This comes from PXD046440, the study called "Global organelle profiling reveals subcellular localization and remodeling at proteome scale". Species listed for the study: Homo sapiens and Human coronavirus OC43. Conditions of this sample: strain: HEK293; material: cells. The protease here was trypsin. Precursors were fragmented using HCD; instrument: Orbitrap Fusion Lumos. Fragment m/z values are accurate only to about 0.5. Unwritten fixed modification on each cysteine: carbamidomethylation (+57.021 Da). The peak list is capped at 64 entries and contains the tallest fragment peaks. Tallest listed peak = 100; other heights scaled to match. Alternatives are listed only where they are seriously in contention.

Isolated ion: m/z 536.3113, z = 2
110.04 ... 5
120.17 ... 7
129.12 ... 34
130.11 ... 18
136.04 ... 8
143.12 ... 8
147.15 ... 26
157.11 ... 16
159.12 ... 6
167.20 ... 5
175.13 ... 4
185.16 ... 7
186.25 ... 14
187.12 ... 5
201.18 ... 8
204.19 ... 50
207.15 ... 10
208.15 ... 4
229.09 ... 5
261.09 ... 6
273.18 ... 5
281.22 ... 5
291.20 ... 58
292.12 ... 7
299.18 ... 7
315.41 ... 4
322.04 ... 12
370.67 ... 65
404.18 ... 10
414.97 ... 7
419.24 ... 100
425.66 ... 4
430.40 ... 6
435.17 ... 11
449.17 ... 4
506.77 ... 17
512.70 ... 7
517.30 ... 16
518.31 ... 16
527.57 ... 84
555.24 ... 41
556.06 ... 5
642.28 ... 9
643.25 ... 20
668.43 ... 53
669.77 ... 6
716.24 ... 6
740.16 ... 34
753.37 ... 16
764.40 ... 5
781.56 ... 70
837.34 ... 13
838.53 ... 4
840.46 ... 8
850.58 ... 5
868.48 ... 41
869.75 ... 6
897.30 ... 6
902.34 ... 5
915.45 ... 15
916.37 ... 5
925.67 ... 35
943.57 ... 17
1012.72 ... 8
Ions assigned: y1 147.15; y2 204.19; y3 291.20; y4 404.18; y5 517.30; y9 915.45; b5 555.24; b6 668.43; b7 781.56; b8 868.48; b9 925.67; y2-H2O 186.25; y3-H2O 273.18; b7-NH3 764.40; b8-H2O 850.58; a1 129.12; a8 840.46; parent-H2O^2 527.57; b5 iso1 556.06; y9 iso1 916.37
Putative peptide: RPVSDLLSGK
How sure: 99%
Theoretical neutral mass: 1070.6084 Da; Error: -0.3 ppm; Matched intensity: 52%; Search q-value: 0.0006; Taxon: Homo sapiens; Measured neutral mass: 1070.608 Da; Order not fixed by the main ion series: P2-D5